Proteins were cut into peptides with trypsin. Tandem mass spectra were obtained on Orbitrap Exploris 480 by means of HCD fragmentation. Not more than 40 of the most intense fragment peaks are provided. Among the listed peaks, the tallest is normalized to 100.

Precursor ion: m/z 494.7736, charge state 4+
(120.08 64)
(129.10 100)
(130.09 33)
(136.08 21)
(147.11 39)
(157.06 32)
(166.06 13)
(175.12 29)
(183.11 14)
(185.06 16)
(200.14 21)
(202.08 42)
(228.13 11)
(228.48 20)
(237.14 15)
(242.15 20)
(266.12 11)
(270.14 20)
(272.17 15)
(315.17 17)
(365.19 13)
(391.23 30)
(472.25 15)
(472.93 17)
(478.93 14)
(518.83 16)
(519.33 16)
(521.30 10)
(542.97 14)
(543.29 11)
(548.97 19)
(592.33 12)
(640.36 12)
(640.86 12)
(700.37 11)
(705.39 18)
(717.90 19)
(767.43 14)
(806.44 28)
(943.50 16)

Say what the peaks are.
147.11 [y1+] | 391.23 [y3+] | 519.33 [y4+] | 705.39 [y6+] | 806.44 [y7+] | 943.50 [y8+] | 472.25 [y8++] | 717.90 [y12++] | 478.93 [y12+++] | 767.43 [y13++] | 592.33 [y15+++] | 202.08 [b2+] | 315.17 [b3+] | 129.10 [y1-H2O+] | 130.09 [y1-NH3+] | 640.36 [y11-H2O++] | 640.86 [y11-NH3++] | 185.06 [b2-NH3+] | 200.14 [int(NL-CO)] | 228.13 [int(NL)] | 237.14 [int(VH)] | 242.15 [int(LQ)] | 266.12 [int(HQ)] | 365.19 [int(QVH)] | 120.08 [imm F]

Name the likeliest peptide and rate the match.
SNLQVHQIIHTGEKPFK, 99%

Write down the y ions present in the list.
y1, y3, y4, y6, y7, y8, y12, y13 and y15.

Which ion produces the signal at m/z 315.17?
Identity of m/z 315.17: b3+ - the first 3 residues (SNL), charge 1+.